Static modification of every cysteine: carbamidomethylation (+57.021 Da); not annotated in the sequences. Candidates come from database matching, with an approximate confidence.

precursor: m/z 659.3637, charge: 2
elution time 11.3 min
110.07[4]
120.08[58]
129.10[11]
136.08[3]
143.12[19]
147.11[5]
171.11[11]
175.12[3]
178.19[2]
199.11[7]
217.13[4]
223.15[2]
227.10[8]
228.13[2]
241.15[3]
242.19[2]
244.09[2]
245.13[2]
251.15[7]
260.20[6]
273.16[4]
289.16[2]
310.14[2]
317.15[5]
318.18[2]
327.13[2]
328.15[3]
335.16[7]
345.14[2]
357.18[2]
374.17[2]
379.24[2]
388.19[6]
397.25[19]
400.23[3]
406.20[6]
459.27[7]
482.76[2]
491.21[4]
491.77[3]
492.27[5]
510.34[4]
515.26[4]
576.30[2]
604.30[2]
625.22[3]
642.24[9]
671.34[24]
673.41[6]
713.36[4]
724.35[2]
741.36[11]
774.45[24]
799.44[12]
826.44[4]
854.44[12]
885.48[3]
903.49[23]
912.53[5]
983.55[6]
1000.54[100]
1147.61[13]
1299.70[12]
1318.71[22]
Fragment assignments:
y8 1000.54
imm F 120.08
y6 774.45
y7 903.49
a2 143.12
y3 397.25
y9 1147.61
internal PETYIH 741.36
y1-H2O 129.10
b2 171.11
internal PE 227.10
internal PE-CO 199.11
internal IH 251.15
y5 673.41
y2 260.20
y1 147.11
internal TYIH 515.26
y4 510.34
imm H 110.07
internal PETY 491.21
internal FP-CO 217.13
internal PET 328.15
y7-H2O 885.48
imm Y 136.08
y8-H2O²⁺ 491.77
y2-H2O 242.19
internal PETYI 604.30
internal FP 245.13
b3 318.18
internal FPE 374.17
y3-H2O 379.24
internal IH-CO 223.15
internal PET-H2O 310.14
Peptide: GIFPETYIHLK
Confidence in the match: high
Close rivals: none found
Modifications: none
Calculated mass: 1316.7129 Da
Mass error: -0.0 ppm
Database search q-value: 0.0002
Neutral mass: 1316.713 Da
Order not fixed by the main ion series: G1-I2

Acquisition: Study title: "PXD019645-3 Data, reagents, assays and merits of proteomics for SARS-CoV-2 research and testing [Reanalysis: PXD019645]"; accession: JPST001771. Sample conditions: material: cells. Enzyme used for proteolysis: trypsin. Instrument used: Orbitrap Fusion Lumos.